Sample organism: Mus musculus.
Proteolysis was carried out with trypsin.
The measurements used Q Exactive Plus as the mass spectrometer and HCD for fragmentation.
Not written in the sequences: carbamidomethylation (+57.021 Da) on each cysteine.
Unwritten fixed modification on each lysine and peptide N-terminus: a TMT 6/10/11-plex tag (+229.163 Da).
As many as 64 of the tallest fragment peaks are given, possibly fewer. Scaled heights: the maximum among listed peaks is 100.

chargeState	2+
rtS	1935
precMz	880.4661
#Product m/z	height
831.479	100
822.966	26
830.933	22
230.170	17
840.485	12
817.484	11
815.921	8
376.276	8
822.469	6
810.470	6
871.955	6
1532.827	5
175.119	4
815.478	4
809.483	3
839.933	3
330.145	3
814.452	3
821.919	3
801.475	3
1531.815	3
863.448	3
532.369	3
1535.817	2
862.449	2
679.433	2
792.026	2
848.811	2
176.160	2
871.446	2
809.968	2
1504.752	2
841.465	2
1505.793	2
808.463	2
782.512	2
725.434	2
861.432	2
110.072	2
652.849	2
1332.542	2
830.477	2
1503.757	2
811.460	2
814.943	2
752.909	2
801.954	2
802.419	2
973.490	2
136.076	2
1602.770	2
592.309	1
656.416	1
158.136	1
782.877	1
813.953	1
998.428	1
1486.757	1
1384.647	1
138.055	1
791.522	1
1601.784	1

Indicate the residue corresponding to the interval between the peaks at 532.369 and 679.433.
Observed difference: 147.064. Matching residue: phenylalanine (F). Residue mass: 147.068.

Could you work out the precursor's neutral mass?
M = (m/z − 1.00728) × 2 = 1758.918 Da.

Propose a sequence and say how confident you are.
1) RRNS(+79.97)EEFGVK (confidence 99%)

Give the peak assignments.
376.276 y1, 532.369 y3, 679.433 y4, 808.463 y5, 656.416 b3, 1384.647 b9, 725.434 b4-98, 831.479 parent-98(2+), 871.446 parent-18(2+), 871.955 parent-17(2+), 230.170 whole tag

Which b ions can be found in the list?
b3 and b9.

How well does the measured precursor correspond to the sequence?
Error in ppm: -0.4 (calculated m/z 880.4665).

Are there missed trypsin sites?
Yes; the enzyme missed 2, after R1 and R2.

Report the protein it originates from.
Tight junction protein ZO-3 (Tjp3, Q9QXY1), residues 192 to 201.